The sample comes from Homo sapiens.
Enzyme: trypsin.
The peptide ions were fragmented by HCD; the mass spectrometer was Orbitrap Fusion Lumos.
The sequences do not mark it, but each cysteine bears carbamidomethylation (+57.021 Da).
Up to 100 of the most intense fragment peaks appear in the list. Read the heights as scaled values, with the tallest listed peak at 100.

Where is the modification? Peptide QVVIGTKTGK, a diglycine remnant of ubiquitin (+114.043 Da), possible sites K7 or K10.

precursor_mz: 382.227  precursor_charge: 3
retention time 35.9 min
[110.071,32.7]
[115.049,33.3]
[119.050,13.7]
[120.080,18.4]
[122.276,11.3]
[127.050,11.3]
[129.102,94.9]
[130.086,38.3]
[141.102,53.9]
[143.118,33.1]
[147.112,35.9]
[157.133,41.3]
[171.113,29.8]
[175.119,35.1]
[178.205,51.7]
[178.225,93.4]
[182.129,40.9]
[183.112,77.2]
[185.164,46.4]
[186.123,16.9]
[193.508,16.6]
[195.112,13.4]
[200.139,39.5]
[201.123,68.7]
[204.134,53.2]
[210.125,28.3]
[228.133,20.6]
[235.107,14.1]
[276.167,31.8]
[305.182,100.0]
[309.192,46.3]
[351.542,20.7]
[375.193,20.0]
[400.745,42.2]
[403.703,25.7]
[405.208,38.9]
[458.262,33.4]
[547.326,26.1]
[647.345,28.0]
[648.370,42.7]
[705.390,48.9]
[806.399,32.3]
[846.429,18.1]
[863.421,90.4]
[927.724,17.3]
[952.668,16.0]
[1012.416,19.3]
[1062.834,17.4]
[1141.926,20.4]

K7 accounts for y1 at 147.112, y2 at 204.134 and y3 at 305.182, which K10 cannot do. The modified residue is K7: QVVIGTK(gg)TGK.

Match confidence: confident, 99%
Ions assigned:
* 129.102 = y1-18
* 130.086 = y1-17
* 147.112 = y1
* 186.123 = y2-18
* 200.139 = a2
* 204.134 = y2
* 210.125 = b2-18
* 228.133 = b2
* 305.182 = y3
* 309.192 = b3-18
* 547.326 = y4
* 648.370 = y5
* 705.390 = y6